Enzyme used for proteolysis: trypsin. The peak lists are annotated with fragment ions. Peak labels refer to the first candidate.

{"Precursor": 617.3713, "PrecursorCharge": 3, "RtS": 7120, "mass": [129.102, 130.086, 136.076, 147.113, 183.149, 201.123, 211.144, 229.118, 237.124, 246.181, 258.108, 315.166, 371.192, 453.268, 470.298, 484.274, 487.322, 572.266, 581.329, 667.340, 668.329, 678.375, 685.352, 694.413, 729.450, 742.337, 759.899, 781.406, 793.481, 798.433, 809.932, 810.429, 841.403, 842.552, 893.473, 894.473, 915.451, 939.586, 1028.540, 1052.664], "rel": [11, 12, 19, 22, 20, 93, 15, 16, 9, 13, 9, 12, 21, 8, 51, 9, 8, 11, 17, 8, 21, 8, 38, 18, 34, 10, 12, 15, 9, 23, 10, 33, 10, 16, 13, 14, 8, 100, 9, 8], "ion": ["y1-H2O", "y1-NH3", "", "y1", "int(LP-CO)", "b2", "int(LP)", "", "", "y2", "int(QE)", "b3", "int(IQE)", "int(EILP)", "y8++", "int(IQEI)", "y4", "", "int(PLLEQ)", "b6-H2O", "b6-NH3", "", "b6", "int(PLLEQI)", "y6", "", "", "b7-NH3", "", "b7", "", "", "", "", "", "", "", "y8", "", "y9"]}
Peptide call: ISNIQEILPLLEQIVK (prob. 0.99)
PTMs: none
Intensity explained: 74%
Cleavages seen: 9 of 15
Measured neutral mass: 1849.092 Da